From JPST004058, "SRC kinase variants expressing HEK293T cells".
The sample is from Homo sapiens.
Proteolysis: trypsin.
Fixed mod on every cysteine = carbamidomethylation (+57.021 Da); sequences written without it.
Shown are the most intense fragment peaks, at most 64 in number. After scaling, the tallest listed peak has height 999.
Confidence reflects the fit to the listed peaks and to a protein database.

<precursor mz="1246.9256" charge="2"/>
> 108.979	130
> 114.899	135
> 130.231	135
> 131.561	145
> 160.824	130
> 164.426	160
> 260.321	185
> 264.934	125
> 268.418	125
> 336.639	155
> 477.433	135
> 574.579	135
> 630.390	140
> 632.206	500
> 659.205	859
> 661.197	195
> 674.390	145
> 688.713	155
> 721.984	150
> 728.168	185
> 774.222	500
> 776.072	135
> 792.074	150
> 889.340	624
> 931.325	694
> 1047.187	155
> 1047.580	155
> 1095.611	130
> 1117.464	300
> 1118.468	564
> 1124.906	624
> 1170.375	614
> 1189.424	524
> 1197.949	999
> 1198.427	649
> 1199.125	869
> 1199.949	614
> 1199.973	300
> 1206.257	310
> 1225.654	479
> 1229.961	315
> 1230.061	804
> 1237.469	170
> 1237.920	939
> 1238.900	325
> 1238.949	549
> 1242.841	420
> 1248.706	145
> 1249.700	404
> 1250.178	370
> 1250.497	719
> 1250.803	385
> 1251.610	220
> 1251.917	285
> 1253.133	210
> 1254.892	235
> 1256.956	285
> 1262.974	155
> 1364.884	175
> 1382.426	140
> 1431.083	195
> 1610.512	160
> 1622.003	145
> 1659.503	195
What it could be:
1. DEEEEKEVENEDEDDDDS[Phospho]DK - 90%
Molecular formula: C92H138N23O56P; Monoisotopic mass: 2491.8395 Da; Bonds covered: 7 of 19; From protein: BRCA2 and CDKN1A-interacting protein (BCCIP, Q9P287); Protein positions: 25-44; Organism: Homo sapiens; Observed mass: 2491.837 Da
Assigned peaks:
* 632.21 = b5
* 659.21 = y5
* 688.71 = y11²⁺
* 774.22 = y6
* 889.34 = b7
* 931.33 = y15²⁺
* 1117.46 = b9
* 1124.91 = y18²⁺
* 1189.42 = y19²⁺
* 1197.95 = parent-H3PO4²⁺
* 1237.92 = parent-H2O²⁺